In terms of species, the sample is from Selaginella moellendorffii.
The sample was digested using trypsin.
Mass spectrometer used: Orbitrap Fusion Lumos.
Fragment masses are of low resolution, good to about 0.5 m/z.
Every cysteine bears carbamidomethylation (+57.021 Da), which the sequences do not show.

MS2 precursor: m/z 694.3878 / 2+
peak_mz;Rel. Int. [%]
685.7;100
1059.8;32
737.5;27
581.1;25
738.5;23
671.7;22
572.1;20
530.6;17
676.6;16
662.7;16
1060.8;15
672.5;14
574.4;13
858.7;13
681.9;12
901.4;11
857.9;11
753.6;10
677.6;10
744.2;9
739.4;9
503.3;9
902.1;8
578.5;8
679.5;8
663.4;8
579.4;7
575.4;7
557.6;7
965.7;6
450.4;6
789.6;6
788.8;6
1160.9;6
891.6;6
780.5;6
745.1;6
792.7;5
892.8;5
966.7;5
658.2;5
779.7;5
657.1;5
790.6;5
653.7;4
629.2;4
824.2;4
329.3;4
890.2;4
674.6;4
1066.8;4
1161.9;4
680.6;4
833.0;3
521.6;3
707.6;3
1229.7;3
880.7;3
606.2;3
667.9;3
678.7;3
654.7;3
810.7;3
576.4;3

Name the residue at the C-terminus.
Arginine (R)

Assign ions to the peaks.
b3	329.3
y3	450.4
y9^2	530.6
y4	578.5
y10^2 or b6-NH3	581.1
prec-H2O^2	685.7
y7	891.6
y9	1059.8
y9 isotope	1060.8

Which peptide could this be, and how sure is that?
LNTPATVLQQFR (0.99)

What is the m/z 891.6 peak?
Ion: y7. m/z: 891.6. Corresponds to the last 7 residues (TVLQQFR), charge 1+.

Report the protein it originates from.
MACPF domain-containing protein (SELMODRAFT_404583, D8QVT0), residues 326 to 337 (shared; other genes: 6).

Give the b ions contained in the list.
b3.